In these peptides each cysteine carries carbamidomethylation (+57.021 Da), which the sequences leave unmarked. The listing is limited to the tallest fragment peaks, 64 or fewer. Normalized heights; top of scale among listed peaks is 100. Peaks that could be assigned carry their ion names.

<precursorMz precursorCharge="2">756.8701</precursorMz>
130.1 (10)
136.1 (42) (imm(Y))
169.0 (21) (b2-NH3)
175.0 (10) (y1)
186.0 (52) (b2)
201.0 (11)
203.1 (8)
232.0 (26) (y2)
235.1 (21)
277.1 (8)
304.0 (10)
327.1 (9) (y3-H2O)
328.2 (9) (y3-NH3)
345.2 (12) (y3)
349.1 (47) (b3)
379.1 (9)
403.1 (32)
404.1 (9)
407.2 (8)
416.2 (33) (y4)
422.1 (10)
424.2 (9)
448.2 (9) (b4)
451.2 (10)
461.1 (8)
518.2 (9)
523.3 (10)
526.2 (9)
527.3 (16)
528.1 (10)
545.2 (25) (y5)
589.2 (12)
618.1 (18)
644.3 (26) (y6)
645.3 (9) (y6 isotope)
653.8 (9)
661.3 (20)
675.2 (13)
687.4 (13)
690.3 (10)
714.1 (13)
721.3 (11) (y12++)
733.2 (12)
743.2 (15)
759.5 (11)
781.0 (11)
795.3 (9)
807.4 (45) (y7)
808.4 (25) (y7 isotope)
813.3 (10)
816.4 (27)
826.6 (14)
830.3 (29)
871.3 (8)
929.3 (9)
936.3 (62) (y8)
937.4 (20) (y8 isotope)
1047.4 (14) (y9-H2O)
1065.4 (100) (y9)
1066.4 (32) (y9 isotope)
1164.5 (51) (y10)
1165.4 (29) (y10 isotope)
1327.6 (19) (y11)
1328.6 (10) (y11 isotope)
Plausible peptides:
#1 ANYVEEYVEAIGR: very high, 99%
PTMs: none; Formula: C67H101N17O23; Precursor error: +0.0 ppm; Share of listed intensity explained: 61%; Bonds covered: 12 of 12; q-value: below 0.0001; From protein: Glycosyl transferase, group 1 (Tery_0146, Q11A33); Position in protein: 352-364; Species: Trichodesmium erythraeum; Measured neutral mass: 1511.726 Da

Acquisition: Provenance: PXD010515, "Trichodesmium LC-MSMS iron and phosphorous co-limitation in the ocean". The biological source of the sample is Trichodesmium erythraeum IMS101. Experimental condition: strain: IMS101. The protease used was trypsin. The data come from Orbitrap Fusion. Expect fragment mass errors of up to 0.5 m/z.